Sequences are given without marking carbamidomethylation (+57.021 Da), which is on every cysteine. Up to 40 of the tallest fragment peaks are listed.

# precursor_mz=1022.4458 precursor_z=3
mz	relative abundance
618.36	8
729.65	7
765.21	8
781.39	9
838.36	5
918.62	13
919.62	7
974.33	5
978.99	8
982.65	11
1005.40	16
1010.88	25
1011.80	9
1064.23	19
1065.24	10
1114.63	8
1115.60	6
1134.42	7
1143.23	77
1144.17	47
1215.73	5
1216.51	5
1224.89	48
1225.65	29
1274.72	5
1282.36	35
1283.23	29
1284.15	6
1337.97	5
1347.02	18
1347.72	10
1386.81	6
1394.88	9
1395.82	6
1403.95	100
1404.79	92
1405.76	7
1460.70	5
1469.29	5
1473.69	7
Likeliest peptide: MQNEDYGTYQCFATNDYGTSLSKPFK (0.70); else MQNEDYGTYQCFATNDYGTSISKPFK (0.25)
I/L variants: identical fragment masses.
Neutral mass: 3064.316 Da
Ions assigned for the first candidate:
m/z 729.65: y13^2
m/z 765.21: y14^2
m/z 918.62: y16^2
m/z 982.65: y17^2
m/z 1064.23: y18^2
m/z 1114.63: y19^2
m/z 1143.23: y20^2
m/z 1224.89: y21^2
m/z 1282.36: y22^2
m/z 1347.02: y23^2
m/z 1403.95: y24^2
m/z 978.99: y25^3
m/z 618.36: b5
m/z 781.39: b6
m/z 1386.81: b24^2
m/z 1215.73: y21-H2O^2
m/z 1394.88: y24-H2O^2

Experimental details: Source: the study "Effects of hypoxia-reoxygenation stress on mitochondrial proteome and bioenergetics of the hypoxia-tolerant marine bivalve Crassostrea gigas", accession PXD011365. The sample analysed here came from Magallana gigas. Recorded for this sample: material: gill mitochondria; extract: phosphoprotein-enriched mitochondrial proteins. For digestion, trypsin was used. Precursors were fragmented using CID. Fragment m/z values are accurate only to about 0.5.